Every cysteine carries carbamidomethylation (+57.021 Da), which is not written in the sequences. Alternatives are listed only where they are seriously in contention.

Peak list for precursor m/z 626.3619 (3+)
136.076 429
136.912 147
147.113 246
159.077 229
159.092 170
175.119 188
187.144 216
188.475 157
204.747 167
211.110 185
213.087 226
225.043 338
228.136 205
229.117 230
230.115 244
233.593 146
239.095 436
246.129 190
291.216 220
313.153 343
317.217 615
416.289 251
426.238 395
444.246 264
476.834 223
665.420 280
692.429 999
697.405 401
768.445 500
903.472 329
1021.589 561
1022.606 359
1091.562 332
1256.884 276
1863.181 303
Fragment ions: y1 147.113 | y3 317.217 | y4 416.289 | y6 692.429 | y9 1021.589 | b2 159.077 | b3 230.115 | b5 444.246 | b4-H2O 313.153 | b5-H2O 426.238 | int. ID 229.117 | Imm-Y 136.076
First choice: TGATIIDAIDTLYLVGLK 90%
Chemical formula: C86H145N19O27
Error: +4.3 ppm
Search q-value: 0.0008
Precursor neutral mass: 1876.064 Da
Order not shown by the fragments: T1-G2, T4-I5, I6-I9, D10-L12, Y13-L14, G16-L17

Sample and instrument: Protease: trypsin. How were the ions fragmented? By HCD.